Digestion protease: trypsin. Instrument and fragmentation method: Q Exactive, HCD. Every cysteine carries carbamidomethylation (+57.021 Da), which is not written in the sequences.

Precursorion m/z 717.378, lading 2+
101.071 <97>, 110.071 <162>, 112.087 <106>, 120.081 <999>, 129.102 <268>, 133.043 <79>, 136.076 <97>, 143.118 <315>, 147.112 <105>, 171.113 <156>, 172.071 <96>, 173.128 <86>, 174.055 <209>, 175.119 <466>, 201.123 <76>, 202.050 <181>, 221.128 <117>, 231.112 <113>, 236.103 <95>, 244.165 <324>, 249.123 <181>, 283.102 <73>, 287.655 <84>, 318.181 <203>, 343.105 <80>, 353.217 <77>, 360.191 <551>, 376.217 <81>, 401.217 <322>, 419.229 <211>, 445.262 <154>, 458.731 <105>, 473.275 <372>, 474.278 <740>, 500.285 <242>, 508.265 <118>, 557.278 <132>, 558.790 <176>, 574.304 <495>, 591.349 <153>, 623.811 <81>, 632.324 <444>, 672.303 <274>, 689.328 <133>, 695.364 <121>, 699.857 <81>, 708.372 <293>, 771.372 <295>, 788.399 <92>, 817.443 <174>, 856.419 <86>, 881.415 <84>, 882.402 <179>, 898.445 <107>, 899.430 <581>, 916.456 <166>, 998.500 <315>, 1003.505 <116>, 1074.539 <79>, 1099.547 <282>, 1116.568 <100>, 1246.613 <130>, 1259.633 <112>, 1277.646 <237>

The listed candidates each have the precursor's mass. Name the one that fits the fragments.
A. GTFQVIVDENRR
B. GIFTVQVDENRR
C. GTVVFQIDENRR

Answer: B

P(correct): 99%
Assignments: imm Q = 101.071, imm R-NH3 = 112.087, imm F = 120.081, a2 = 143.118, b2 = 171.113, internal TV-CO = 173.128, y1 = 175.119, internal TV = 201.123, internal FT-CO = 221.128, internal FT-H2O = 231.112, internal FT = 249.123, b3 = 318.181, b4-H2O = 401.217, b4 = 419.229, y3 = 445.262, y7(2+) = 458.731, b5-H2O = 500.285, y8(2+) = 508.265, y4-NH3 = 557.278, y9(2+) = 558.790, y4 = 574.304, y10-NH3(2+) = 623.811, y10(2+) = 632.324, y5-NH3 = 672.303, y5 = 689.328, precursor-H2O(2+) = 708.372, y6-NH3 = 771.372, y6 = 788.399, y7-H2O = 898.445, y7-NH3 = 899.430, y7 = 916.456, y8-NH3 = 998.500, y9-NH3 = 1099.547, y9 = 1116.568, y10-NH3 = 1246.613, b11 = 1259.633